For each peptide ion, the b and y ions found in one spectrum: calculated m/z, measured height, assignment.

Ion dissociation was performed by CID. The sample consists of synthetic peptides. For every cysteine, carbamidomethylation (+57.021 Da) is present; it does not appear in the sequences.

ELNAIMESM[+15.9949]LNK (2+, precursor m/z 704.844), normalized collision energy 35
243.13;2 "b2"
261.16;8 "y2"
357.18;5 "b3"
369.18;1 "y6^2"
374.24;6 "y3"
428.21;19 "b4"
491.24;2 "y8^2"
521.28;9 "y4"
526.76;3 "y9^2"
541.30;29 "b5"
583.78;9 "y10^2"
608.31;22 "y5"
640.32;16 "y11^2"
672.34;39 "b6"
737.35;33 "y6"
801.38;9 "b7"
868.39;100 "y7"
888.41;6 "b8"
981.47;32 "y8"
1035.45;6 "b9"
1052.51;9 "y9"
1148.53;14 "b10"
1166.55;8 "y10"
1262.58;14 "b11"
1279.64;1 "y11"

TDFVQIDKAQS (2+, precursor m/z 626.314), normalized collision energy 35
217.08;4 "b2"
234.11;4 "y2"
305.15;2 "y3"
364.15;12 "b3"
395.21;1 "y7^2"
433.24;6 "y4"
463.22;14 "b4"
474.25;1 "b8^2"
509.76;13 "b9^2"
518.28;31 "y9^2"
548.27;20 "y5"
573.79;100 "b10^2"
575.79;1 "y10^2"
591.28;13 "b5"
661.35;17 "y6"
704.36;16 "b6"
789.41;19 "y7"
819.39;8 "b7"
888.48;6 "y8"
947.48;10 "b8"
1018.52;26 "b9"
1035.55;3 "y9"
1146.58;1 "b10"
1150.57;1 "y10"

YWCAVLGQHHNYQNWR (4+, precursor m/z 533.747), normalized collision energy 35
175.12;1 "y1"
181.10;1 "y2^2"
238.12;1 "y3^2"
302.15;1 "y4^2"
350.15;12 "b2"
361.20;1 "y2"
383.69;1 "y5^2"
385.51;1 "y8^3"
418.19;1 "b10^3"
428.20;1 "y9^3"
440.71;1 "y6^2"
447.21;3 "y10^3"
456.21;2 "b11^3"
475.24;3 "y3"
484.90;10 "y11^3"
509.24;2 "y7^2"
510.18;7 "b3"
510.56;7 "b12^3"
517.92;4 "y12^3"
541.60;1 "y13^3"
553.25;2 "b13^3"
558.26;1 "b9^2"
577.77;3 "y8^2"
581.22;3 "b4"
591.26;1 "b14^3"
594.95;100 "y14^3"
603.30;4 "y4"
626.79;2 "b10^2"
641.79;1 "y9^2"
653.29;1 "b15^3"
656.97;26 "y15^3"
670.31;25 "y10^2"
680.29;6 "b5"
683.81;2 "b11^2"
726.85;23 "y11^2"
765.34;1 "b12^2"
766.36;1 "y5"
776.38;7 "y12^2"
793.37;1 "b6"
811.90;2 "y13^2"
829.37;1 "b13^2"
850.39;1 "b7"
880.41;1 "y6"
886.39;1 "b14^2"
891.92;1 "y14^2"
978.45;1 "b8"
1017.46;1 "y7"

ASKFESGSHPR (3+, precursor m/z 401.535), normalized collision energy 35
159.08;14 "b2"
175.12;40 "y1"
205.12;20 "y3^2"
248.63;25 "y4^2"
272.17;78 "y2"
277.15;25 "y5^2"
282.14;1 "b5^2"
287.17;10 "b3"
320.66;95 "y6^2"
325.66;5 "b6^2"
354.17;6 "b7^2"
385.18;51 "y7^2"
409.23;20 "y3"
434.24;15 "b4"
458.72;100 "y8^2"
466.22;21 "b9^2"
496.26;10 "y4"
514.74;3 "b10^2"
522.76;79 "y9^2"
553.28;14 "y5"
563.28;13 "b5"
566.28;30 "y10^2"
640.32;25 "y6"
650.31;5 "b6"
707.34;2 "b7"
769.36;7 "y7"
794.37;5 "b8"
916.43;2 "y8"

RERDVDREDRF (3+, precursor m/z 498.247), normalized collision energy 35
166.09;11 "y1"
219.11;1 "y3^2"
279.14;13 "b4^2"
286.15;16 "b2"
322.19;37 "y2"
328.68;1 "b5^2"
361.68;51 "y5^2"
386.19;64 "b6^2"
419.20;7 "y6^2"
437.21;79 "y3"
442.25;22 "b3"
464.24;14 "b7^2"
468.73;100 "y7^2"
526.24;18 "y8^2"
528.76;21 "b8^2"
557.28;26 "b4"
566.26;5 "y4"
586.28;31 "b9^2"
604.29;8 "y9^2"
656.35;9 "b5"
664.33;12 "b10^2"
668.82;3 "y10^2"
722.36;13 "y5"
771.37;10 "b6"

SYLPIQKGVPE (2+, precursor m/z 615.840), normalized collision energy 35
245.11;64 "y2"
251.10;6 "b2"
265.15;1 "y5^2"
329.18;1 "y6^2"
344.18;1 "y3"
364.19;9 "b3"
401.20;1 "y4"
434.25;10 "y8^2"
444.25;1 "b8^2"
461.24;1 "b4"
490.79;14 "y9^2"
493.79;2 "b9^2"
529.30;2 "y5"
542.31;6 "b10^2"
572.32;1 "y10^2"
574.32;1 "b5"
657.36;1 "y6"
702.38;1 "b6"
770.44;1 "y7"
830.48;1 "b7"
867.49;28 "y8"
887.50;1 "b8"
980.58;2 "y9"
986.57;100 "b9"
1083.62;1 "b10"